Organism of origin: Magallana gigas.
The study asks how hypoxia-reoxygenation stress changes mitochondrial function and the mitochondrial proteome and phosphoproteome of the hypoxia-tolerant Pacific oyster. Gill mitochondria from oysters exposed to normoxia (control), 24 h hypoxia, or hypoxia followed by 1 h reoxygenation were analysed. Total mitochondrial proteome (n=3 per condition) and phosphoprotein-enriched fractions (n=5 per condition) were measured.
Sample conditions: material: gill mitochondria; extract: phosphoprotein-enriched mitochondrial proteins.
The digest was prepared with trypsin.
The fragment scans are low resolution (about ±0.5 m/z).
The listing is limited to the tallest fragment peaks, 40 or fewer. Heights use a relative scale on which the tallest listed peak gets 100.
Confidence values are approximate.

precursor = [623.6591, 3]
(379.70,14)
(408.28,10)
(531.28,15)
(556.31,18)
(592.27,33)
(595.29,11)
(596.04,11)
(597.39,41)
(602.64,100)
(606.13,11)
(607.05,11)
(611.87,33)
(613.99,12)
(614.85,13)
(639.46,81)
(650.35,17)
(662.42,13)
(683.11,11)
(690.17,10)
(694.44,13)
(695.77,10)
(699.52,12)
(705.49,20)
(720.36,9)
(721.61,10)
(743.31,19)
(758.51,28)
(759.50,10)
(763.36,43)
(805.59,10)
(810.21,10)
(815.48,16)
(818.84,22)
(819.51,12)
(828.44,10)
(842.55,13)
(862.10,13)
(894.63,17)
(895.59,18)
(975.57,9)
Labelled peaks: y8+ (758.51); y9+ +G (815.48); y9++ (408.28); y13++ (639.46); y14++ +I (695.77); b5+ (592.27); b10++ (556.31); b13++ +PVG (683.11); b17++ (862.10); y16++ or b16++ (818.84); y8+ iso1 (759.50)
Potential peptides:
* TMFVIPFSMGPVGSALSK | good, 90%
Modified residues: none
Chemical formula: C86H137N19O23S2
Calculated monoisotopic mass: 1867.9576 Da
Backbone bonds with an ion: 6 of 17
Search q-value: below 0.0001
Precursor neutral mass: 1867.955 Da
Residues whose order the peaks leave open: T1-V4, P6-M9, P11-G13, S14-S17